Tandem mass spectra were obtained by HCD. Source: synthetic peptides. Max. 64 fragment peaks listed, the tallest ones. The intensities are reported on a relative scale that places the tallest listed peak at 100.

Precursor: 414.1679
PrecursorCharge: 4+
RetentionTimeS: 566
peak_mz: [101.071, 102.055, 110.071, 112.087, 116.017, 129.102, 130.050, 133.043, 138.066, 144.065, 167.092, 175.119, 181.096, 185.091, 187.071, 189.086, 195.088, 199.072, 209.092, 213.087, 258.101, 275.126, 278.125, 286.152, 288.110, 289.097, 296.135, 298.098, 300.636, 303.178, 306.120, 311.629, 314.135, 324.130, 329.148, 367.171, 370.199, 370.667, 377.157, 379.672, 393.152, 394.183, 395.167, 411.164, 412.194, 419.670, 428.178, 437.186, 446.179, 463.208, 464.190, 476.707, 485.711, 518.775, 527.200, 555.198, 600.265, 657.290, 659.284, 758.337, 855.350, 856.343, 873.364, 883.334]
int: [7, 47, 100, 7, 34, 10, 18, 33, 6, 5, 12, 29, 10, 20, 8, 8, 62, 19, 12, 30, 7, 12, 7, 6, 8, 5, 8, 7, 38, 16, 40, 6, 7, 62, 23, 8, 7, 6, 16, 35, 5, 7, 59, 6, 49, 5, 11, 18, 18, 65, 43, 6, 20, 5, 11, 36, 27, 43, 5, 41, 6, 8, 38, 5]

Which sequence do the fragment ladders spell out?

A precursor at m/z 414.1679 with charge 4+ means a neutral mass of 1652.642 Da.

y ions: C-terminus first, starting mass water plus a proton (19.018):
y1 175.119: +156.101 = R
y2 303.178: +128.059 = Q
y3 463.208: +160.030 = C(+57.02)
y4 600.265: +137.057 = H
y5 657.290: +57.025 = G
y6 758.337: +101.047 = T
y7 873.364: +115.027 = D
Spacing between the final y ion and MH+: 780.29 = a gap (residues unknown)

b ions, from the N-terminus, starting at a proton (1.007):
b2 195.088: +194.081 = tentatively G + H, order unknown
b3 324.130: +129.042 = E
b4 395.167: +71.037 = A
b5 555.198: +160.031 = C(+57.02)

The complement of y 873.364 lies 226.10 from b 555.198: tentatively E + P, order unknown

So far the sequence reads {194.081}EAC(+57.02){226.10}DTGHC(+57.02)QR, with masses in place of the unread parts.

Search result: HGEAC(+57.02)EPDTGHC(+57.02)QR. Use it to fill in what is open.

The gap of 194.081 is HG, calculated 194.080.
The gap of 226.10 is EP, calculated 226.095.
The whole peptide comes to 1652.642 Da, against 1652.642 measured.

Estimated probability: 99%
Ions assigned: immonium Q (101.071), immonium E (102.055), immonium H (110.071), immonium R-NH3 (112.087), immonium C(cam) (133.043), a2 (167.092), y1 (175.119), PD-CO internal (185.091), GE internal (187.071), b2 (195.088), PD internal (213.087), y2-NH3 (286.152), C(+57.02)Q internal (289.097), a3 (296.135), HC(+57.02) internal (298.098), y4++ (300.636), y2 (303.178), b3-H2O (306.120), PDT internal (314.135), b3 (324.130), y5++ (329.148), a4 (367.171), y6-H2O++ (370.667), b4-H2O (377.157), y6++ (379.672), b4 (395.167), DTGH internal (411.164), y7-H2O++ (428.178), y7++ (437.186), y3-NH3 (446.179), y3 (463.208), y8-H2O++ (476.707), y8++ (485.711), a5 (527.200), b5 (555.198), y4 (600.265), y5 (657.290), y6 (758.337), y7-H2O (855.350), y7-NH3 (856.343), y7 (873.364)